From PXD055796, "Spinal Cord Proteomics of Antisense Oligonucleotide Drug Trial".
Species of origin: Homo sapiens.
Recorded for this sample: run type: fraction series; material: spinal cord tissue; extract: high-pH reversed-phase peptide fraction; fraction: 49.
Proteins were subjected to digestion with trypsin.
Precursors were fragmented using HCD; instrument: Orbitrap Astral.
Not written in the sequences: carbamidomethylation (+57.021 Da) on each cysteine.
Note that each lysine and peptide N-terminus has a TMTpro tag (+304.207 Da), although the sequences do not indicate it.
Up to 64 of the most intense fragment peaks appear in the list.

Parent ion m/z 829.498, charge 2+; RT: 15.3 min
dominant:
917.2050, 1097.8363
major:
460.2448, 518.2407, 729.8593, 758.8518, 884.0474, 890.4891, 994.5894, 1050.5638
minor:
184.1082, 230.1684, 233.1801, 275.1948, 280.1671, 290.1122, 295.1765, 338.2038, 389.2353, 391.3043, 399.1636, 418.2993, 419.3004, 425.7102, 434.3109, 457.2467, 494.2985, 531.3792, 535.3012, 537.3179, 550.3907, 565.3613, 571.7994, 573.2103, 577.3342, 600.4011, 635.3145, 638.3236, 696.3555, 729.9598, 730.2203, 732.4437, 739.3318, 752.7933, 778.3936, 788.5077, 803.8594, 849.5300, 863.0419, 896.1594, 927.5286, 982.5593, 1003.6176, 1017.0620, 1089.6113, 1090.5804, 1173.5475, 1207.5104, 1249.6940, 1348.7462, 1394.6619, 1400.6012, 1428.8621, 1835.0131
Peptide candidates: {"LLSMLMDVK": "90%"}
Modifications: only the fixed ones
Chemical formula: C62[13C]14H134N12[15N]4O19S2
Monoisotopic mass: 1656.9804 Da
Matched intensity: 6%
Bond coverage: 3 of 8
Source protein: Rho GTPase-activating protein 10 (ARHGAP10, A1A4S6)
Position in protein: 429-437
Organism: Homo sapiens
Residues the ladder does not order: S3-D7, V8-K9
Assigned peaks:
418.2993	b1
531.3792	b2
550.3907	y2
600.4011	b3-H2O
1090.5804	b7-H2O